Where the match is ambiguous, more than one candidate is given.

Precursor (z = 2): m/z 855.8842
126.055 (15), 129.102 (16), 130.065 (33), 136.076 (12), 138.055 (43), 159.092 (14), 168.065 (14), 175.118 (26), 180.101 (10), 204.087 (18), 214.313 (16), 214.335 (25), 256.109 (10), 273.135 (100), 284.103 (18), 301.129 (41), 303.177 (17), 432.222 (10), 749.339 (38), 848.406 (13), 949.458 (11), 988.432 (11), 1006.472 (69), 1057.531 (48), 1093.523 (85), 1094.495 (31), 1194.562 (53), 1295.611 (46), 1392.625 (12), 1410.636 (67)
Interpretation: NWDTTSGTVTSEEGAR [99%]
PTMs: none; Formula: C69H107N21O30; Calculated mass: 1709.7493 Da; Precursor mass error: +2.7 ppm; Matched intensity: 67%; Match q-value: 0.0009; Source protein: C-type lectin domain-containing protein (DPMN_099182, A0A9D4R7Y9); Observed mass: 1709.754 Da; Termini: one end was not made by the enzyme
Assignments:
ion	m/z
immonium W	159.092
y1	175.118
a2	273.135
b2-NH3	284.103
b2	301.129
y3	303.177
y4	432.222
y7	749.339
y8	848.406
y9	949.458
y10	1006.472
y11	1093.523
y12	1194.562
y13	1295.611
y14-H2O	1392.625
y14	1410.636

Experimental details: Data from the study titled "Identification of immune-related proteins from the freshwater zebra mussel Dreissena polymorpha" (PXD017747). Taxonomy: Dreissena polymorpha. Digested with trypsin. Tandem mass spectra were obtained on Q Exactive HF.